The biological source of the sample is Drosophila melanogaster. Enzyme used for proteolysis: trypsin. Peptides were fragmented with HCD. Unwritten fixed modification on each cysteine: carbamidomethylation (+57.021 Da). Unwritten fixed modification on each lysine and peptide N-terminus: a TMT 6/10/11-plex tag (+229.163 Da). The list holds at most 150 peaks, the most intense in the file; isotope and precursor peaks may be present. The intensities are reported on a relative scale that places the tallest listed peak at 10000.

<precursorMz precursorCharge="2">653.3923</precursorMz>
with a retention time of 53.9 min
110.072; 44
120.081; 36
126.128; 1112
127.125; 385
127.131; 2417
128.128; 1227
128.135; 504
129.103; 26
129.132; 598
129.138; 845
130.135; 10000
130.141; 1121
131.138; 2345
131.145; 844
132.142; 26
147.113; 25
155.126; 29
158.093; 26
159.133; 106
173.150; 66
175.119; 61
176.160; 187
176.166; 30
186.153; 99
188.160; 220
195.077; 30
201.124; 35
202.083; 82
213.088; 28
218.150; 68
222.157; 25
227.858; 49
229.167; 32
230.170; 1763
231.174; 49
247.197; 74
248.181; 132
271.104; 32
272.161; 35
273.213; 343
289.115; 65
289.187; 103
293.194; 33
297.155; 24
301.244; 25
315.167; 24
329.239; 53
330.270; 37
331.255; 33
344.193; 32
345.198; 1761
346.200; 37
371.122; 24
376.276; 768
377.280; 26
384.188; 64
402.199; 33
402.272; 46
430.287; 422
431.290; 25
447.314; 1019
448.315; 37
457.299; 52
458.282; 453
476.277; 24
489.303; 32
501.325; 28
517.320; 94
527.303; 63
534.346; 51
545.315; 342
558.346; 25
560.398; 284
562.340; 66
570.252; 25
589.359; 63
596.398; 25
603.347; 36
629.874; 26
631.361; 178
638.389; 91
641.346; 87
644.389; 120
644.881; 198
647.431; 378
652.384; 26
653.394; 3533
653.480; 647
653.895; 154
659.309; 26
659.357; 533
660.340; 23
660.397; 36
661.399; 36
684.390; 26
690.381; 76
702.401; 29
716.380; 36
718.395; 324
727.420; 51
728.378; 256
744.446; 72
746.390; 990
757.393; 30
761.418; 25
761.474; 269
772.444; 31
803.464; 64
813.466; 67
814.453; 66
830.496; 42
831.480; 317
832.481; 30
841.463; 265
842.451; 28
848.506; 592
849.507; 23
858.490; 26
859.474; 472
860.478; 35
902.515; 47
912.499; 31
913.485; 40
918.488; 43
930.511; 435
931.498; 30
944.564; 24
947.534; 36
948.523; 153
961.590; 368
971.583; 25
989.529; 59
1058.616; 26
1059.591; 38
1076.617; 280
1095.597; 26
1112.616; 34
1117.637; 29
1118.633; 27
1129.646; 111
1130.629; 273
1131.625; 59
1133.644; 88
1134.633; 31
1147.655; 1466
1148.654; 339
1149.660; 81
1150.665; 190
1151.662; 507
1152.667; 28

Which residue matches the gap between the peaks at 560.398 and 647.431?
Observed 87.033, residue mass 87.032, matched to serine (S).

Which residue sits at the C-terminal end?
Lysine (K)

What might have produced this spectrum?
- DISNSIAK (prob. 0.99)

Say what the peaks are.
126.128 reporter; 127.125 reporter; 127.131 reporter; 128.128 reporter; 128.135 reporter; 129.132 reporter; 129.138 reporter; 130.135 reporter; 130.141 reporter; 131.138 reporter; 131.145 reporter; 132.142 reporter 13C; 201.124 IS internal; 202.083 SN internal; 230.170 whole tag; 231.174 whole tag 13C; 271.104 SNS-18 internal; 272.161 SIA internal; 289.115 SNS internal; 297.155 ISN-18 internal; 315.167 ISN internal; 345.198 b1; 346.200 b1 13C; 376.276 y1; 377.280 y1 13C; 402.199 ISNS internal; 430.287 a2; 431.290 a2 13C; 447.314 y2; 448.315 y2 13C; 458.282 b2; 517.320 a3; 527.303 b3-18; 545.315 b3; 560.398 y3; 631.361 a4; 641.346 b4-18; 644.389 prec-18^2; 644.881 prec-17^2; 647.431 y4; 653.394 prec^2; 653.895 prec^2 13C; 659.357 b4; 718.395 a5; 728.378 b5-18; 744.446 y5-17; 746.390 b5; 761.474 y5; 830.496 y6-18; 831.480 y6-17; 832.481 y6-17 13C; 841.463 b6-18; 842.451 b6-17; 848.506 y6; 849.507 y6 13C; 859.474 b6; 860.478 b6 13C; 902.515 a7; 912.499 b7-18; 913.485 b7-17; 930.511 b7; 944.564 y7-17; 961.590 y7

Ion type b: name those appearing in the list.
b1, b2, b3, b4, b5, b6 and b7.

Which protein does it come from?
Malate dehydrogenase, mitochondrial (Mdh2, Q9VEB1), residues 123 to 130.